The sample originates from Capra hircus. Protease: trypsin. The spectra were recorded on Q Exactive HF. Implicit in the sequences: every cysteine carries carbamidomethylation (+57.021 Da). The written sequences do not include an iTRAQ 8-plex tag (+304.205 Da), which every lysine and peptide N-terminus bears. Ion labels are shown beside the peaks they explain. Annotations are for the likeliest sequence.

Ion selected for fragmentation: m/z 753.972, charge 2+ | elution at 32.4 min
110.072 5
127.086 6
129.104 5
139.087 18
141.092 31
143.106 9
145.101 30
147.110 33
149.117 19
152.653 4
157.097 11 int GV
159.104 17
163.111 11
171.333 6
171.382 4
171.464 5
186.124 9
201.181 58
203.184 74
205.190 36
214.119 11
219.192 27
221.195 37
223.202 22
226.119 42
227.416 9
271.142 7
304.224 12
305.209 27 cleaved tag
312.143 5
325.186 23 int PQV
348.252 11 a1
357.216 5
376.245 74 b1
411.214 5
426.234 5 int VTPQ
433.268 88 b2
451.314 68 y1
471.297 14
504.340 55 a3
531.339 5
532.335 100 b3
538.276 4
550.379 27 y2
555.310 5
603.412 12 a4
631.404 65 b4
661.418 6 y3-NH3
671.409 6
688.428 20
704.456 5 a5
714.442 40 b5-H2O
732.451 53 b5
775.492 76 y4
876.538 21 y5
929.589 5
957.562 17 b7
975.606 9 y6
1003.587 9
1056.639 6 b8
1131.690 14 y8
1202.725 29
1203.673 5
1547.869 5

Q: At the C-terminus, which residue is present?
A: Lysine, K.

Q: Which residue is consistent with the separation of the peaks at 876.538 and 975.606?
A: The step is 99.068; valine (V) has residue mass 99.068 and matches it.

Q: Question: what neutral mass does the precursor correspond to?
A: It is 1505.929 Da, since (m/z − 1.00728) × 2 gives that value.

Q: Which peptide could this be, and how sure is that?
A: AGVVTPQVK
Assignment confidence: very high, 99%

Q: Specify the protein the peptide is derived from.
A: Treacle ribosome biosis factor 1 (TCOF1, A0A452DVG1), residues 248 to 256 (shared; other genes: 3).

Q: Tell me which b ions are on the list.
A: b1, b2, b3, b4, b5, b7 and b8.

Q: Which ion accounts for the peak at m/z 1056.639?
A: The ion observed at m/z 1056.639 is b8. It represents the first 8 residues (AGVVTPQV), charge 1+.